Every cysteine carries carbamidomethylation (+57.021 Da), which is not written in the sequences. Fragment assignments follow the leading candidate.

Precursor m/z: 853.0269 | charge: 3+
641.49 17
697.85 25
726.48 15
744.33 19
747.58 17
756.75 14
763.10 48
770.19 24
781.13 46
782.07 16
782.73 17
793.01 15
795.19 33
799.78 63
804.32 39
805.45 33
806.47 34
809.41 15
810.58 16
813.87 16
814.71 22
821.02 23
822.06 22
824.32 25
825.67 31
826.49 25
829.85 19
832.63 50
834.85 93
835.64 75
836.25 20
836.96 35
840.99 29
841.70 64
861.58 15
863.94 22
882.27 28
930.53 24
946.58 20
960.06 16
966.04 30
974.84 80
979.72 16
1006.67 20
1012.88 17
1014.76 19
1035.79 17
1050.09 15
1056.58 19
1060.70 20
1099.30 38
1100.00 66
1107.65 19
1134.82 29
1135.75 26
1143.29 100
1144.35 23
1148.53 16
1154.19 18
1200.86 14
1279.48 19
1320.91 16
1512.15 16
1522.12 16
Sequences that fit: no confident match

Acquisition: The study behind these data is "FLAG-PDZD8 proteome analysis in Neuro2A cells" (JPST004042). The analysed material came from Mus musculus. Conditions of this sample: strain: Neuro2A; material: cells; extract: anti-FLAG immunoprecipitate, SDS-PAGE separated. The sample was digested using trypsin. Mass spectrometer used: LTQ Orbitrap. MS2 resolution: low (0.5 m/z tolerance).